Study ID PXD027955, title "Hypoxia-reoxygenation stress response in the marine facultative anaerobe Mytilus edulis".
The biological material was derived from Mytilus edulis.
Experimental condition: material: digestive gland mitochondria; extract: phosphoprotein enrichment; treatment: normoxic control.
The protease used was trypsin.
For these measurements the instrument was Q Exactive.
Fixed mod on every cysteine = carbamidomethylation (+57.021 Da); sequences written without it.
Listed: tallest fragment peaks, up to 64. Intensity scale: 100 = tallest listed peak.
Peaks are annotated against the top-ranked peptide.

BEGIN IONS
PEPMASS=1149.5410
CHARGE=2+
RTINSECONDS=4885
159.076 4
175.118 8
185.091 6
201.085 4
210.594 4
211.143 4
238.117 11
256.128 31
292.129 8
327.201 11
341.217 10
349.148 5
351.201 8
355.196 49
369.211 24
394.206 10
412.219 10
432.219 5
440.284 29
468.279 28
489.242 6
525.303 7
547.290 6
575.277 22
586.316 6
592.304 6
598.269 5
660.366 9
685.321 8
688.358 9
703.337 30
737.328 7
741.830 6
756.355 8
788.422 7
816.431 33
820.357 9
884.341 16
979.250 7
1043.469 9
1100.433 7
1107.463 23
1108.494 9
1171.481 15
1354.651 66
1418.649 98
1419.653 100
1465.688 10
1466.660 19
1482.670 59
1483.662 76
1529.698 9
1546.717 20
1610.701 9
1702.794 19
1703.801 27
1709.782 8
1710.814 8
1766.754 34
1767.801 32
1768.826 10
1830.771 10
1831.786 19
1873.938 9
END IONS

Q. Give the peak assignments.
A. 175.118 = y1, 432.219 = y3, 737.328 = y6, 1100.433 = y9, 1171.481 = y10, 1482.670 = y13, 741.830 = y13^2, 1610.701 = y14, 1830.771 = y16, 211.143 = b2, 369.211 = b4, 468.279 = b5, 525.303 = b6, 688.358 = b7, 816.431 = b8, 820.357 = y7-CH4SO, 1107.463 = y10-CH4SO, 1418.649 = y13-CH4SO, 1546.717 = y14-CH4SO, 1709.782 = y15-CH4SO, 351.201 = b4-H2O, 1702.794 = b17-NH3, 341.217 = a4, 440.284 = a5, 660.366 = a7, 788.422 = a8, 238.117 = internal PSA-H2O, 256.128 = internal PSA, 349.148 = internal GYQ, 355.196 = internal PSAV, 412.219 = internal PSAVG, 575.277 = internal PSAVGY, 1419.653 = y13-CH4SO isotope, 1483.662 = y13 isotope, 1703.801 = b17-NH3 isotope, 1831.786 = y16 isotope

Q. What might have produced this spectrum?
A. IPSAVGYQPTLATDM[+15.9949]GTM[+15.9949]QER (very high)

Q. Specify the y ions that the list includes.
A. y1, y3, y6, y9, y10, y13, y14 and y16.